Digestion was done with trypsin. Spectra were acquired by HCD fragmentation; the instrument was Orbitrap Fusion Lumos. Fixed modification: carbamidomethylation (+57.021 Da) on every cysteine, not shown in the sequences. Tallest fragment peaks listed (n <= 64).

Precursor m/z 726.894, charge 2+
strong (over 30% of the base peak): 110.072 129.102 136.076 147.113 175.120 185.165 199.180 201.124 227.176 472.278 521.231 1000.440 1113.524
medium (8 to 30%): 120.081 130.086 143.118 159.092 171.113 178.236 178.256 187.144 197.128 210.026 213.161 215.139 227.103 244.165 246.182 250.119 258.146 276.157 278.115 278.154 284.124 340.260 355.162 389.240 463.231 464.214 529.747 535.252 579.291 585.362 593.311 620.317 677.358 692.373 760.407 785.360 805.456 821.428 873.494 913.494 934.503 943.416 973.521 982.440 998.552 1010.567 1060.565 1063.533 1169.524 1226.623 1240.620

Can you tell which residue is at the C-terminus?
Lysine, K.

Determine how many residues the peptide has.
14 residues in total.

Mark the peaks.
147.113 = y1 +K; 278.154 = y2 +M; 464.214 = y4 +GE; 535.252 = y5 +A; 785.360 = y7 +SY; 943.416 = y9 +GT; 1000.440 = y10 +G; 1113.524 = y11 +I; 1226.623 = y12 +I; 227.176 = b2 +LI; 340.260 = b3 +I; 129.102 = y1-H2O; 130.086 = y1-NH3; 982.440 = y10-H2O; 199.180 = a2; 143.118 = internal-IG-CO; 171.113 = internal-IG; 136.076 = immonium Y

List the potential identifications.
LIIIGGTSYAGEMK [very strong]

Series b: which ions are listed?
b2 and b3.

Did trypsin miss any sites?
No.